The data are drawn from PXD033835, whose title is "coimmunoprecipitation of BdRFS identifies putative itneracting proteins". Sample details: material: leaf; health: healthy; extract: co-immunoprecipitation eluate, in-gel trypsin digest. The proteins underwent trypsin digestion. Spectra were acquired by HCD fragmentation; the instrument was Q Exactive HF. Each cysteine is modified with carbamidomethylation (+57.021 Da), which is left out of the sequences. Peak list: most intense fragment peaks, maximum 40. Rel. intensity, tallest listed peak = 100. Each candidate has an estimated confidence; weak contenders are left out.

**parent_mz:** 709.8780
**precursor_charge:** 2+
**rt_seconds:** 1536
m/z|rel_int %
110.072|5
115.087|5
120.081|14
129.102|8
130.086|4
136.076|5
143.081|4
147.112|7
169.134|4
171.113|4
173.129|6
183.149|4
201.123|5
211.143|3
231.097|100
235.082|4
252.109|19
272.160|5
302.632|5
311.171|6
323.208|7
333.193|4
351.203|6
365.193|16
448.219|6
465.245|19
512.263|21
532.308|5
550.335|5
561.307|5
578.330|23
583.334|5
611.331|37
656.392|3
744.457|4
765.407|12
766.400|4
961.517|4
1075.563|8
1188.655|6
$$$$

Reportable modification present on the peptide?
Modifications to report: none.

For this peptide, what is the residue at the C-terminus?
D, aspartate.

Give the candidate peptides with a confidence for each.
NHLFVPGPVNIPD 99%

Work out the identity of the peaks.
  110.072 imm(H)
  120.081 imm(F)
  183.149 internal IP-CO
  211.143 internal IP
  231.097 y2
  235.082 b2-NH3
  252.109 b2
  311.171 internal PVN
  351.203 internal VPGP
  365.193 b3
  465.245 internal PGPVN
  512.263 b4
  578.330 internal PGPVNI
  583.334 a5
  611.331 b5
  765.407 b7
  961.517 b9
  1075.563 b10
  1188.655 b11

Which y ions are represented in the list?
y2.